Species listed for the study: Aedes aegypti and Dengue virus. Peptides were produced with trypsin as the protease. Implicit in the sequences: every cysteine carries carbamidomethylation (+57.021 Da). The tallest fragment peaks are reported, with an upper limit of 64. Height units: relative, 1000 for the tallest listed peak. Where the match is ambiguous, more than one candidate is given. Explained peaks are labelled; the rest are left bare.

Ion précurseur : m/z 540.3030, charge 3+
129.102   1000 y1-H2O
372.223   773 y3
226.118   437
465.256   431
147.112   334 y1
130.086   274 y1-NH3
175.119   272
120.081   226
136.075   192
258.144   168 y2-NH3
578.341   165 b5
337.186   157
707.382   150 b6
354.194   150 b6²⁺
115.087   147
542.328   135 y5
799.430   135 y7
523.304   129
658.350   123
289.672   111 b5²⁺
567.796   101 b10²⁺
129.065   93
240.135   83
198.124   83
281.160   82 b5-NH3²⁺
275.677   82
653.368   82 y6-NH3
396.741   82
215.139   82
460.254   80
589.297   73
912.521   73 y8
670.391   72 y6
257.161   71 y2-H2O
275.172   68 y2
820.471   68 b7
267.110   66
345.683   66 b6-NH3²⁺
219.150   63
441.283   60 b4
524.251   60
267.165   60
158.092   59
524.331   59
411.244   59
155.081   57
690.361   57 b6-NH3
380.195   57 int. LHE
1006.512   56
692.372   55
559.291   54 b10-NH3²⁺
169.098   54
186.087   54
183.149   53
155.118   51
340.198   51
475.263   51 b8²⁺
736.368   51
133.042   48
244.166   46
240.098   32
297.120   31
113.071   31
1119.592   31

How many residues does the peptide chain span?
14 residues in total.

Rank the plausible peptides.
KAQLHEIEQGLPQK [very high]

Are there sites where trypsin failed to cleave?
1 missed: after K1.

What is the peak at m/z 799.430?
That's y7 at m/z 799.430, in other words the last 7 residues (EQGLPQK), charge 1+.

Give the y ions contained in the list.
y1, y2, y3, y5, y6, y7 and y8.

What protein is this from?
AAEL011848-PA (AaeL_AAEL011848, A0A1S4FUI0, Aedes aegypti), residues 89 to 102.